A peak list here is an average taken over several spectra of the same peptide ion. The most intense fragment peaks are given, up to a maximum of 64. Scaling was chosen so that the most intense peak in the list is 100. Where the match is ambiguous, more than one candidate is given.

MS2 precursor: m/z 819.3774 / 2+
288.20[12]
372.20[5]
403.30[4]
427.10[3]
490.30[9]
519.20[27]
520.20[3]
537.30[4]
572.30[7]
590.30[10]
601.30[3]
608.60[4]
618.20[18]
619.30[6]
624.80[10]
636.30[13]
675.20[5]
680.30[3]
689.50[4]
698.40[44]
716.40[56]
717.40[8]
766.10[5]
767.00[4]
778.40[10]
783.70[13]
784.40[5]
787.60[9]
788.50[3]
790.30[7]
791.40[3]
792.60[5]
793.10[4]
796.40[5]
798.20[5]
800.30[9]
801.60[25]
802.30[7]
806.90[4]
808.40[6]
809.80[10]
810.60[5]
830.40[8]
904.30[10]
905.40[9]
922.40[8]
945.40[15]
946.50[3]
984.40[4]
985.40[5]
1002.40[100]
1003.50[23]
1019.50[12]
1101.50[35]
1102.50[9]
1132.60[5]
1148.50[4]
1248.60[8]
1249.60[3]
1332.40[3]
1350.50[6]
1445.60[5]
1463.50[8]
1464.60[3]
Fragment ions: y2 at 288.20, y3 at 403.30, y4 at 490.30, y6 at 716.40, y7 at 830.40, y8 at 945.40, y9 at 1002.40, y10 at 1101.50, y11 at 1248.60, y11++ at 624.80, y12++ at 698.40, b4 at 537.30, b5 at 636.30, b7 at 808.40, b8 at 922.40, b9 at 1019.50, b10 at 1148.50, b12 at 1350.50, b13 at 1463.50, y5-H2O at 601.30, y9-H2O at 984.40, y9-NH3 at 985.40, b3-H2O at 372.20, b4-H2O at 519.20, b5-H2O at 618.20, b6-H2O at 675.20, b7-H2O at 790.30, b8-H2O at 904.30, b13-H2O at 1445.60, y6 isotope at 717.40, b7-H2O isotope at 791.40, y8 isotope at 946.50, y9 isotope at 1003.50, y10 isotope at 1102.50, y11 isotope at 1249.60, b13 isotope at 1464.60
Best candidate: EIFM[Oxidation]VGDNPESDIR
Match confidence: firm, 99%
Molecular formula: C69H108N18O26S; Matched intensity: 73%; Protein match: Cardiolipin synthase (CMP-forming) / mitochondrial hydrolase fusion protein (crd1, O13899)

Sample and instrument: The material is from Schizosaccharomyces pombe. For these spectra the fragmentation method was CID. Low-resolution MS/MS; allow 0.5 m/z on fragment masses.